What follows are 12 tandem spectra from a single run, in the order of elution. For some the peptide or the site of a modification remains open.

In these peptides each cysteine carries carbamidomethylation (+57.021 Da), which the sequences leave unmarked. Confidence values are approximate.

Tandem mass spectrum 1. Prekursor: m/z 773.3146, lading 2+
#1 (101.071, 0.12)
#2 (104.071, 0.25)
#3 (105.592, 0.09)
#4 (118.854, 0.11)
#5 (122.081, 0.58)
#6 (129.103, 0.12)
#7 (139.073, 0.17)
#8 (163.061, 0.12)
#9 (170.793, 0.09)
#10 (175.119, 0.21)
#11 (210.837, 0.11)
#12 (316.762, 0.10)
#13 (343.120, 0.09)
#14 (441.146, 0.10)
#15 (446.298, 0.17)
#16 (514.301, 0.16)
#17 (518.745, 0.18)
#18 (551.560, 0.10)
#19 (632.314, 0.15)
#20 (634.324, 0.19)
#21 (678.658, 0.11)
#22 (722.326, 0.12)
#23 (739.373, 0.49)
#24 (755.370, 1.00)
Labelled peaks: none made
Plausible peptides: unknown

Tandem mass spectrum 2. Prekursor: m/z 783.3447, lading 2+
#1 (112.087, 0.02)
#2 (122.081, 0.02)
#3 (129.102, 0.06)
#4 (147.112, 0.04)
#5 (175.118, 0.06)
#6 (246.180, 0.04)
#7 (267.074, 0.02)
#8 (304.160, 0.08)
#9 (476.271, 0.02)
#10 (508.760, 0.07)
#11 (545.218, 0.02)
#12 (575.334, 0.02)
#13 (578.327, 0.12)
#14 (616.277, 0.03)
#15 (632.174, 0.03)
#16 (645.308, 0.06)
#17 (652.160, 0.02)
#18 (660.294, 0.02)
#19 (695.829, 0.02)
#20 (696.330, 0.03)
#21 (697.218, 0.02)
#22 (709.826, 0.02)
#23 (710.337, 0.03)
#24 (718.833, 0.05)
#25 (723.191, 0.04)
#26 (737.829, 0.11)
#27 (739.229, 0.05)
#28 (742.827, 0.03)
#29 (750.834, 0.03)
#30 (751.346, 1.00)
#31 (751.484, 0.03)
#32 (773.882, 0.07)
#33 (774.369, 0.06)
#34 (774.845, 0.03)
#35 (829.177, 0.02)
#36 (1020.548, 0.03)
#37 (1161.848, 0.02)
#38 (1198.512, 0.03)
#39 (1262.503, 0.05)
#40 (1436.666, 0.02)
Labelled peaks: none made
Plausible peptides: no peptide assigned

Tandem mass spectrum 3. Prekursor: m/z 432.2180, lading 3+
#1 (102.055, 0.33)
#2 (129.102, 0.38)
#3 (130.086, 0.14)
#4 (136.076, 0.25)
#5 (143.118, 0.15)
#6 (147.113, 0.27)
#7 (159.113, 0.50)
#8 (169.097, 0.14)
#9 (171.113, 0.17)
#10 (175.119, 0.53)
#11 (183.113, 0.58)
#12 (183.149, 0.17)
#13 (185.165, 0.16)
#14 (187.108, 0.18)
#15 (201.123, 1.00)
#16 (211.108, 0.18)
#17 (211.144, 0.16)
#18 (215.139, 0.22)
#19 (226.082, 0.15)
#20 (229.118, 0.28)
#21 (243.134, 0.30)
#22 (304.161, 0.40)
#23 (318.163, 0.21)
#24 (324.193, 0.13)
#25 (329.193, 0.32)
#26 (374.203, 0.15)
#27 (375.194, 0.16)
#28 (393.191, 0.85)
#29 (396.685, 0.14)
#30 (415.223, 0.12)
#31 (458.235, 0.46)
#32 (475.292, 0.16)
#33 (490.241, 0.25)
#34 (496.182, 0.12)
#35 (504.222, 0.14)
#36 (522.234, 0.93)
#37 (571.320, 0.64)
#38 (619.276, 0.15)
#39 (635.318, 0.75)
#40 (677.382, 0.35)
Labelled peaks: none made
Plausible peptides: no reliable match

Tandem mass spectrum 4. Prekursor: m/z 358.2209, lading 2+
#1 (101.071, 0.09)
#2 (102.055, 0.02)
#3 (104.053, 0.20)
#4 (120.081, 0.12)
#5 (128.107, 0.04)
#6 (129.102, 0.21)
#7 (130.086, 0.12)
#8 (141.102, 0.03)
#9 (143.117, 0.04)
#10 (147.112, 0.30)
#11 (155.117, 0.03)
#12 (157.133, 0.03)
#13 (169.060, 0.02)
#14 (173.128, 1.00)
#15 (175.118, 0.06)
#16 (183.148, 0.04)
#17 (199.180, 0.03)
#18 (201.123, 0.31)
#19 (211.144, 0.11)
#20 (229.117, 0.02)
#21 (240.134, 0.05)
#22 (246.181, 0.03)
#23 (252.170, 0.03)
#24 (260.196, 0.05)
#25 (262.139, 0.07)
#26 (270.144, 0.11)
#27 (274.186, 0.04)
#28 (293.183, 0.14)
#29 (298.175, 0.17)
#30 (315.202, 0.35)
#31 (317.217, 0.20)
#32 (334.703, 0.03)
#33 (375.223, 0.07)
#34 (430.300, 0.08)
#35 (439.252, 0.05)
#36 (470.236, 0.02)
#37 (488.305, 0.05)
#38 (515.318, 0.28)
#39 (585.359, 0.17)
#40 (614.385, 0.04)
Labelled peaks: none made
Plausible peptides: none found

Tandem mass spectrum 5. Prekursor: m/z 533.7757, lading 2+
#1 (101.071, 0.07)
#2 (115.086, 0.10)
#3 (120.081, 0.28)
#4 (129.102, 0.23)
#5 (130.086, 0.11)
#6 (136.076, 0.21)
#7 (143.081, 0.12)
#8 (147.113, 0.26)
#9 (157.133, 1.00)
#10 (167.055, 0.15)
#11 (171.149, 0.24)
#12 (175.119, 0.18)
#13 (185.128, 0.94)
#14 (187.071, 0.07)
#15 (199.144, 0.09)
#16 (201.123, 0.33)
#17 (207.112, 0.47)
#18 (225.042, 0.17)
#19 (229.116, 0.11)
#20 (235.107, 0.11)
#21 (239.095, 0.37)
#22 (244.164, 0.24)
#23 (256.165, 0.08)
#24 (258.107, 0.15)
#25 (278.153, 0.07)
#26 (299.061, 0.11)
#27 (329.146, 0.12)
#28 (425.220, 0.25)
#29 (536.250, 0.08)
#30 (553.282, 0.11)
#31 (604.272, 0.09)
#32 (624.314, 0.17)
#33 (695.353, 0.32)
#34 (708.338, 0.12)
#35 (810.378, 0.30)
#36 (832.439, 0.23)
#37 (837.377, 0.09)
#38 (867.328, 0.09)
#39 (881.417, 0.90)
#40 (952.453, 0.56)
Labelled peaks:
imm(Q): 101.071
int AA-CO: 115.086
imm(F): 120.081
y1-H2O+: 129.102
y1-NH3+: 130.086
int AA: 143.081
y1+: 147.113
a2+: 157.133
b2+: 185.128
int AD: 187.071
b3+: 256.165
int AAD: 258.107
y2+: 278.153
int AADA: 329.146
y3+: 425.220
y4-NH3+: 536.250
y4+: 553.282
y5+: 624.314
y6+: 695.353
y7+: 810.378
y8+: 881.417
y9+: 952.453
Plausible peptides:
  IAADAAQFMK isolated at M+1, 0.90
Modified residues: none

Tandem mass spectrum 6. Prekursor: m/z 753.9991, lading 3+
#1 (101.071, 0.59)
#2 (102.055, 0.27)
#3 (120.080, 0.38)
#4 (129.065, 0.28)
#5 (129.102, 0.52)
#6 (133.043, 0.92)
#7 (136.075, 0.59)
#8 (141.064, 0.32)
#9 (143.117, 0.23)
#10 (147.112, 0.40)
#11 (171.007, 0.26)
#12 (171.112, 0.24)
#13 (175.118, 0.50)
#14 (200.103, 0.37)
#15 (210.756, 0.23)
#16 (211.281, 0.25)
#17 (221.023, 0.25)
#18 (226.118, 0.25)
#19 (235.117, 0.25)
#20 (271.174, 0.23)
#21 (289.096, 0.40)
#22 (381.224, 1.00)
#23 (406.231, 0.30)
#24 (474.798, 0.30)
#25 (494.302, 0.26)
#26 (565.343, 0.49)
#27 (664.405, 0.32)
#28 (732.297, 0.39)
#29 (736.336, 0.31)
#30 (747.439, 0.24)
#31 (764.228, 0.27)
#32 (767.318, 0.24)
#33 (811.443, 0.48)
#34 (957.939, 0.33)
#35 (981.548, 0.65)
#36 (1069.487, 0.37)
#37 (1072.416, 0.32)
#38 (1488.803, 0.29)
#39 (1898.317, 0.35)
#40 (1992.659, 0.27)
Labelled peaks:
a2+: 101.071
imm(E): 102.055
b2+: 129.065
y1-H2O+: 129.102
imm(C(cam)): 133.043
y1+: 147.112
b3+: 289.096
y3+: 381.224
y7++: 406.231
y4+: 494.302
y5+: 565.343
y6+: 664.405
b7+: 764.228
y7+: 811.443
y18++: 957.939
y9+: 981.548
Plausible peptides:
  GACGCEENTGDGAGIM[Oxidation]VALPHK, 0.99
Modified residues: oxidation on M16; Precursor error: +1.6 ppm

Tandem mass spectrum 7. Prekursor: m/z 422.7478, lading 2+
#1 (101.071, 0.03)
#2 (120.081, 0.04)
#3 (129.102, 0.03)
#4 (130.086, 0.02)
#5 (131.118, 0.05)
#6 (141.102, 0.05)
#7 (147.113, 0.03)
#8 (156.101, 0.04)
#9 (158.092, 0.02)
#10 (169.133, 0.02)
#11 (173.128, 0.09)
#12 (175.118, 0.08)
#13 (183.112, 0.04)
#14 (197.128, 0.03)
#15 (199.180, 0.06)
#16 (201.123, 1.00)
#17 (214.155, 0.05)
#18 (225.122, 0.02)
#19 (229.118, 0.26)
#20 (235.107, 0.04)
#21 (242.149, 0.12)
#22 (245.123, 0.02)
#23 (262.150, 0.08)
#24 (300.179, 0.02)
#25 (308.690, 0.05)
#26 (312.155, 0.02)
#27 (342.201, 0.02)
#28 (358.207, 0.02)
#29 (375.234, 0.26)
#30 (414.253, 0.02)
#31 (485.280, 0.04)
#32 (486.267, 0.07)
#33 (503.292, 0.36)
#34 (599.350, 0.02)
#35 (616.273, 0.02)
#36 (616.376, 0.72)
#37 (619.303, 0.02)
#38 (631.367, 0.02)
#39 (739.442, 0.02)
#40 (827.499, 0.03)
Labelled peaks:
imm(Q): 101.071
y1-NH3+: 158.092
y1+: 175.118
a2+: 201.123
int LQ-CO: 214.155
b2+: 229.118
int LQ: 242.149
y2-NH3+: 245.123
y2+: 262.150
y5-NH3++: 300.179
y5++: 308.690
b3+: 342.201
y3-NH3+: 358.207
y3+: 375.234
y4-H2O+: 485.280
y4-NH3+: 486.267
y4+: 503.292
y5-NH3+: 599.350
y5+: 616.376
Plausible peptides:
  DILQLSR, 0.80
  something else, 0.20

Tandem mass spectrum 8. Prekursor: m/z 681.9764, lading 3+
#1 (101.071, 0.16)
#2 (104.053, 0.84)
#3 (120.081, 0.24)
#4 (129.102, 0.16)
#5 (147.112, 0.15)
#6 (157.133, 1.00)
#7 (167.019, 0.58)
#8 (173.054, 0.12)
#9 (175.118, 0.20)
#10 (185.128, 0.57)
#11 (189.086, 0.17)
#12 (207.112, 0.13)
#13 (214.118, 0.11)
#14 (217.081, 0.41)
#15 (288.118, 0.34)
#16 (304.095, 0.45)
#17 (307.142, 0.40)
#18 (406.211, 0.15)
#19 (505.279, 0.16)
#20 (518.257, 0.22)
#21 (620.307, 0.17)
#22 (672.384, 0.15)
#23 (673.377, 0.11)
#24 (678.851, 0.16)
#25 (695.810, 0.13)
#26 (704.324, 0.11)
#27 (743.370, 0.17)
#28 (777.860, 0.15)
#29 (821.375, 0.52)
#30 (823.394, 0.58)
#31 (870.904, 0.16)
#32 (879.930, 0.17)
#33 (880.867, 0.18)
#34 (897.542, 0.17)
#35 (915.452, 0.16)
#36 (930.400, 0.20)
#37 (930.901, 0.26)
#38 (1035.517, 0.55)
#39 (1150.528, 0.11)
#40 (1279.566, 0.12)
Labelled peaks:
imm(Q): 101.071
imm(M): 104.053
imm(F): 120.081
y1-H2O+: 129.102
y1+: 147.112
b2+: 173.054
b3+: 304.095
y8++: 518.257
y11-NH3++: 695.810
y11++: 704.324
y12++: 777.860
y13++: 821.375
y14++: 870.904
y8+: 1035.517
y9+: 1150.528
y10+: 1279.566
Plausible peptides:
  DGMVSFQEDPEQYNTRK, 0.99
Modified residues: none; Precursor error: +3.4 ppm

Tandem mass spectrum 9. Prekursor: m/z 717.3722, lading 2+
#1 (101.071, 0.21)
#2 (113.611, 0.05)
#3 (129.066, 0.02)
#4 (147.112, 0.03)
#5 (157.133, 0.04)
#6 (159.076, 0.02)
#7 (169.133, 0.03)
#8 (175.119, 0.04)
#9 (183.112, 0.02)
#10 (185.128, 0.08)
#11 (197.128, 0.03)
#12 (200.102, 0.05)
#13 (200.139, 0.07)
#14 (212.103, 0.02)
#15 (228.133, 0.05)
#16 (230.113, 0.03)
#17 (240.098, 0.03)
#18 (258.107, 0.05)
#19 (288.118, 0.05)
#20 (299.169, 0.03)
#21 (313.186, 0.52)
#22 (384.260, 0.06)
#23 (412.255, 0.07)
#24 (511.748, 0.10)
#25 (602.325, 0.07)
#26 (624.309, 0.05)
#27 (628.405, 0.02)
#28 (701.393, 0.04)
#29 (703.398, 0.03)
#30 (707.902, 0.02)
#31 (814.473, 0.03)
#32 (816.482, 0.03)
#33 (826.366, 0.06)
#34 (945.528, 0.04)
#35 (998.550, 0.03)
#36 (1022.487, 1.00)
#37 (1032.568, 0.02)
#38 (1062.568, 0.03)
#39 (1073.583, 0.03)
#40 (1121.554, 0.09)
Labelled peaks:
a2+: 101.071
b2+: 129.066
y1+: 147.112
b3-H2O+: 212.103
b3+: 230.113
y6+: 703.398
y7+: 816.482
y8+: 945.528
y9+: 1073.583
Plausible peptides:
  AGTMQELLQESVK, 0.90
Modified residues: none; Precursor error: +4.6 ppm

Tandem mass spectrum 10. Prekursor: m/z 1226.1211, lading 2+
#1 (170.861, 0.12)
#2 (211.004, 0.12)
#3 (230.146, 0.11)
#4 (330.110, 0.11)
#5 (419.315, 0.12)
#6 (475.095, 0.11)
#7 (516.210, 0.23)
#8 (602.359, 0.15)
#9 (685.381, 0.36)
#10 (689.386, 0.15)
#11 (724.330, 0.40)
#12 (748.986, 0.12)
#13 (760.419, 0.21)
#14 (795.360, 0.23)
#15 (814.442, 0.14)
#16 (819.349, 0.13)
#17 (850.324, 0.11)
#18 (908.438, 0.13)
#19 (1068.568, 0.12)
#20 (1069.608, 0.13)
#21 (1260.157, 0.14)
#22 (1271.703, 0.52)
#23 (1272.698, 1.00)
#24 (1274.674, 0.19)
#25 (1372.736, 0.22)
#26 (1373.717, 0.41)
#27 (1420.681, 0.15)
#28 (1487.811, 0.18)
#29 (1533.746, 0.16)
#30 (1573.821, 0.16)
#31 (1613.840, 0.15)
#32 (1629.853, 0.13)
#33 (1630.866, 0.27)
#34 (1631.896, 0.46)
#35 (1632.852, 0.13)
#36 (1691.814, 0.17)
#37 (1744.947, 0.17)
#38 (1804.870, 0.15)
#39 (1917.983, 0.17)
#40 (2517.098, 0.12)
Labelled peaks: none made
Plausible peptides: no peptide assigned

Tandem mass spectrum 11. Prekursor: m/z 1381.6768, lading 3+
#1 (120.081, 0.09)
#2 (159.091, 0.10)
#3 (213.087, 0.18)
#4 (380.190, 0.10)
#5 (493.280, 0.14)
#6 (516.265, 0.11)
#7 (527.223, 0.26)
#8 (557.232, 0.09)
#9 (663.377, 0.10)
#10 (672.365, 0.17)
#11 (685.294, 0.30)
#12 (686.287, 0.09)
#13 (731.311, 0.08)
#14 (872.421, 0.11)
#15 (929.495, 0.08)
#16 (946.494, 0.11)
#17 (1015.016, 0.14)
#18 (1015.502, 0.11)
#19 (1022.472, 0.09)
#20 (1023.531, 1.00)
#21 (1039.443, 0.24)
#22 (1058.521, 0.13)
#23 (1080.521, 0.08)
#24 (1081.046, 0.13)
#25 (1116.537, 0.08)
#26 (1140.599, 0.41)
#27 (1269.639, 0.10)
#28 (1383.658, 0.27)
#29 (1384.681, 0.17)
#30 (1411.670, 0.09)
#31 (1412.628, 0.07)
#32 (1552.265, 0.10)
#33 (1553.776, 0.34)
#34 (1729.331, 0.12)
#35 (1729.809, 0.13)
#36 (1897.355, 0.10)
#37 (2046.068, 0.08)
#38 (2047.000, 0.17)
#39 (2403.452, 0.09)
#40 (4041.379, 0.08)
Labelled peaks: none made
Plausible peptides: not identified

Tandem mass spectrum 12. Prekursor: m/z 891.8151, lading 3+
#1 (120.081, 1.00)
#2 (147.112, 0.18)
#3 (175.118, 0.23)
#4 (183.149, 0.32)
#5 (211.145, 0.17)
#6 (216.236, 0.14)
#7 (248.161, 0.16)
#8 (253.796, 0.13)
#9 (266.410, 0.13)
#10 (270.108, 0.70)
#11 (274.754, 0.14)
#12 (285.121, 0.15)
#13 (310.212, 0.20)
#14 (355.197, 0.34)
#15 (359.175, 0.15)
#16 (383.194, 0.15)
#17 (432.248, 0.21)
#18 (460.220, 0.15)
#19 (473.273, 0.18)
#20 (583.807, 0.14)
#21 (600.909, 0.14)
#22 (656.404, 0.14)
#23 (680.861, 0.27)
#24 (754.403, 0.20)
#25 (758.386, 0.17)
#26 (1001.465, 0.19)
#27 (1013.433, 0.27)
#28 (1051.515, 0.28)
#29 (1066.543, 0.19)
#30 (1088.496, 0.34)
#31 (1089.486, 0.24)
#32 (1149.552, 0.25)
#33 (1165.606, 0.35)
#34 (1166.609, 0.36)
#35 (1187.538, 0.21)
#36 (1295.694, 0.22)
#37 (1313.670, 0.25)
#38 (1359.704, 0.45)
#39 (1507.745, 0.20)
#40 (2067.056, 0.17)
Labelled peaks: none made
Plausible peptides: unidentified

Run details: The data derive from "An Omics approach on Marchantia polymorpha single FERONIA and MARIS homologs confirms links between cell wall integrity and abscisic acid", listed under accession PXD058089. The sample was sourced from Marchantia polymorpha. Recorded for this sample: run type: fraction series; material: thallus with rhizoids; pooled conditions: Tak-1, Tak-2, Mpfer-1, Mpmri-1; extract: strong cation exchange fractionation; fraction: SCX fraction 6. Proteolytic enzyme: trypsin. Precursors were fragmented using HCD; instrument: Q Exactive Plus.